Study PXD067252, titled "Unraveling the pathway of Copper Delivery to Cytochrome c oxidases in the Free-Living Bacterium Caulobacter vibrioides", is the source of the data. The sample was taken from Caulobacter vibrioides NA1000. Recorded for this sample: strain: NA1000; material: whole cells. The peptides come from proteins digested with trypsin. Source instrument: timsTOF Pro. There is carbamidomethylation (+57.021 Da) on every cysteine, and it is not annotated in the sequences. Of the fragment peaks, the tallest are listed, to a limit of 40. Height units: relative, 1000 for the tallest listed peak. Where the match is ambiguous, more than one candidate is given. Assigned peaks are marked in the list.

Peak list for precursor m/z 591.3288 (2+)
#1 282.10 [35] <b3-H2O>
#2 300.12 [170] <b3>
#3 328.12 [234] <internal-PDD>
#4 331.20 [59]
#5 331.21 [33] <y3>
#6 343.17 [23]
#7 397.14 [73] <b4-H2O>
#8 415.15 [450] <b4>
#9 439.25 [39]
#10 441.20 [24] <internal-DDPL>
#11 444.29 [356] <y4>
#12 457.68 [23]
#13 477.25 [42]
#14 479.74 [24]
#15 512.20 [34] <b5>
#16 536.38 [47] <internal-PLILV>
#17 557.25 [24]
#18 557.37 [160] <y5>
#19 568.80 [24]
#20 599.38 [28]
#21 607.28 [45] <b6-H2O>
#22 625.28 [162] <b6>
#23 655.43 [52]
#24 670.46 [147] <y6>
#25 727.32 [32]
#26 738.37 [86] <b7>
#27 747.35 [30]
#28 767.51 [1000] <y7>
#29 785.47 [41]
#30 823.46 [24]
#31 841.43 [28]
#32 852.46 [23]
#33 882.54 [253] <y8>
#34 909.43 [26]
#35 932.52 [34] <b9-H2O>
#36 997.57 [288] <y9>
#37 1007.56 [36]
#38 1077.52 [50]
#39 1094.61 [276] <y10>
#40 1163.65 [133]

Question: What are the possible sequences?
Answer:
1. SPDDPLILVGR	confident, 99%

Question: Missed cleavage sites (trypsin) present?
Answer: None were missed.

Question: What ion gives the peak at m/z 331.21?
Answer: Ion y3 is the peak at m/z 331.21: the last 3 residues (VGR), charge 1+.

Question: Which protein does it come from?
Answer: Ribosome maturation factor RimM (rimM, Q9A2B4), residues 4 to 14.

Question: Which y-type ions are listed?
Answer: y3, y4, y5, y6, y7, y8, y9 and y10.